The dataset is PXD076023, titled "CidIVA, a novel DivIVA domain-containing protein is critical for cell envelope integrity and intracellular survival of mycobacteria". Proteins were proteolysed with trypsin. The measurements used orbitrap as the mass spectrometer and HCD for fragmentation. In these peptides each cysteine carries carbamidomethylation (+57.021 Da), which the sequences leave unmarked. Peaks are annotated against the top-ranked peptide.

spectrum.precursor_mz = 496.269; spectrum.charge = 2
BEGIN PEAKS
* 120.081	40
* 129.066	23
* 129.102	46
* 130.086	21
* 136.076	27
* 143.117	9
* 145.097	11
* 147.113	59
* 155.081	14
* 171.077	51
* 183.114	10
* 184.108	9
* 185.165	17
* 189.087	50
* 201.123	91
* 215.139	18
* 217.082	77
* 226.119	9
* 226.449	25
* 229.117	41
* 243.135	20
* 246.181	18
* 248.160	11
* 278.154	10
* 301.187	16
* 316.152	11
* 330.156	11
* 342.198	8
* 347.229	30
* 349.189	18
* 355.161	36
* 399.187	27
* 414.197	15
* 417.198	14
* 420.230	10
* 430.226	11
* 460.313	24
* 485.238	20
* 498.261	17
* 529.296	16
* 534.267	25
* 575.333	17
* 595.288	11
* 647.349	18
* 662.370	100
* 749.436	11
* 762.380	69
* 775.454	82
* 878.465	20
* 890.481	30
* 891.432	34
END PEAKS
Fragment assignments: 662.37 (y(6)); 775.45 (y(7)); 217.08 (b(2)); 147.11 (y(1)); 189.09 (a(2)); 129.10 (y(1)-H2O); 347.23 (y(3)); 890.48 (y(8)); 399.19 (b(4)-H2O); 460.31 (y(4)); 130.09 (y(1)-NH3); 246.18 (y(2)); 417.20 (b(4)); 316.15 (int. DIS)
Possible peptides:
* TDISDITVK	0.99
Monoisotopic mass: 990.5233 Da
Intensity explained: 42%
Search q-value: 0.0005
Precursor neutral mass: 990.523 Da